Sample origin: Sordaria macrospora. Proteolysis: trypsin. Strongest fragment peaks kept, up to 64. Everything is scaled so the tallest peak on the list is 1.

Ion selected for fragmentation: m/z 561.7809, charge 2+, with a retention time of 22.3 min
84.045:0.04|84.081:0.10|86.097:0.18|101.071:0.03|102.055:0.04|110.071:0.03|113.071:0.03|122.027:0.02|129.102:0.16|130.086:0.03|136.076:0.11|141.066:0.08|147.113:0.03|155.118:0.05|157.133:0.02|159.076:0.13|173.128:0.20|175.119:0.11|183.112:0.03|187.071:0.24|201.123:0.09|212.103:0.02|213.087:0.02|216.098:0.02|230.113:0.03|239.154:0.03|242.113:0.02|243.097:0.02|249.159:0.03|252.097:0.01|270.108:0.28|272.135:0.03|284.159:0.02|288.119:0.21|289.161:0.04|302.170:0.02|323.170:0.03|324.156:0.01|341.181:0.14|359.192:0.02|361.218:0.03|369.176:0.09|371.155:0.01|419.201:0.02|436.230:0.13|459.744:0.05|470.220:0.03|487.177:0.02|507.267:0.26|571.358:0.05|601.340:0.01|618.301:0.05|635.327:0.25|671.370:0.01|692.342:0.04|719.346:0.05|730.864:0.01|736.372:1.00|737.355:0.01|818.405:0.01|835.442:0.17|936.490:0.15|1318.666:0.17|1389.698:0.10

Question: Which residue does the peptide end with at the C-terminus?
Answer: The residue is arginine (R).

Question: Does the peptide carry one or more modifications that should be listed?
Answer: Nope.

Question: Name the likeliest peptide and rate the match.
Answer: GETVTQAFNR
Confidence: confident

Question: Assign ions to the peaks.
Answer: 84.045 (imm E-H2O); 101.071 (imm Q); 102.055 (imm E); 159.076 (a(2)); 173.128 (TV-CO internal); 175.119 (y(1)); 183.112 (TV-H2O internal); 187.071 (b(2)); 201.123 (TV internal); 212.103 (TQ-H2O internal); 230.113 (TQ internal); 270.108 (b(3)-H2O); 272.135 (y(2)-NH3); 284.159 (TVT-H2O internal); 288.119 (b(3)); 289.161 (y(2)); 302.170 (TVT internal); 369.176 (b(4)-H2O); 419.201 (y(3)-NH3); 436.230 (y(3)); 459.744 (y(8)-H2O^2); 470.220 (b(5)-H2O); 507.267 (y(4)); 618.301 (y(5)-NH3); 635.327 (y(5)); 719.346 (y(6)-NH3); 736.372 (y(6)); 835.442 (y(7)); 936.490 (y(8))

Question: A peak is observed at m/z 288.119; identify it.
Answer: The identity of the m/z 288.119 peak is b(3): the first 3 residues (GET), charge 1+.